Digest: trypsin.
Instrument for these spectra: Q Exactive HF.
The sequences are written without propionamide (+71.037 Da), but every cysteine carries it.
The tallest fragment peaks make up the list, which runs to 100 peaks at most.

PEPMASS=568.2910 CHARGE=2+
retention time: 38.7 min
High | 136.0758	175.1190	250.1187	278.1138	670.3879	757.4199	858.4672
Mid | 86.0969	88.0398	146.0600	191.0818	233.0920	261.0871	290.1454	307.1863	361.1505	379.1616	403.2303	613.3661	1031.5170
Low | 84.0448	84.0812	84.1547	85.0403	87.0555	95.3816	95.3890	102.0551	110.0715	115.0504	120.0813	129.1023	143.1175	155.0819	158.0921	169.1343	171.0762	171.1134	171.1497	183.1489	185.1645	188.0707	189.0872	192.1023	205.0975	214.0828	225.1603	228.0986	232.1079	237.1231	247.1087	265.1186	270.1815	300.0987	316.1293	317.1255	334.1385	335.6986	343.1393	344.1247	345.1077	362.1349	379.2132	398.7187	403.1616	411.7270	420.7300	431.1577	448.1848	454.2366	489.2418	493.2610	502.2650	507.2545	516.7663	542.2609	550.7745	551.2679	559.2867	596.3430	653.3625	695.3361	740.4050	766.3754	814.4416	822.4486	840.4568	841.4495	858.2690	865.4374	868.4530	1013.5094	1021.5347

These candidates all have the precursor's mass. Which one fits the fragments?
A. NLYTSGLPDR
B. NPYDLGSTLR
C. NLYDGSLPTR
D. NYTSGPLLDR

Chosen: D (NYTSGPLLDR). For the b and y ions, the match counts are 3 for A, 2 for B, 2 for C and 13 for D.

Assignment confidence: 99%
Marked peaks:
m/z 86.10: immonium L/I
m/z 87.06: a1
m/z 88.04: immonium D
m/z 136.08: immonium Y
m/z 155.08: internal GP
m/z 158.09: y1-NH3
m/z 171.08: internal TS-H2O
m/z 175.12: y1
m/z 189.09: internal TS
m/z 237.12: internal YT-CO
m/z 247.11: internal YT-H2O
m/z 250.12: a2
m/z 261.09: b2-NH3
m/z 265.12: internal YT
m/z 278.11: b2
m/z 290.15: y2
m/z 307.19: y5 2+
m/z 335.70: y6 2+
m/z 361.15: b3-H2O
m/z 362.13: b3-NH3
m/z 379.16: b3
m/z 379.21: y7 2+
m/z 403.23: y3
m/z 420.73: y8-H2O 2+
m/z 448.18: b4-H2O
m/z 502.27: y9-H2O 2+
m/z 559.29: precursor-H2O 2+
m/z 596.34: y5-NH3
m/z 613.37: y5
m/z 653.36: y6-NH3
m/z 670.39: y6
m/z 757.42: y7
m/z 840.46: y8-H2O
m/z 858.47: y8
m/z 1021.53: y9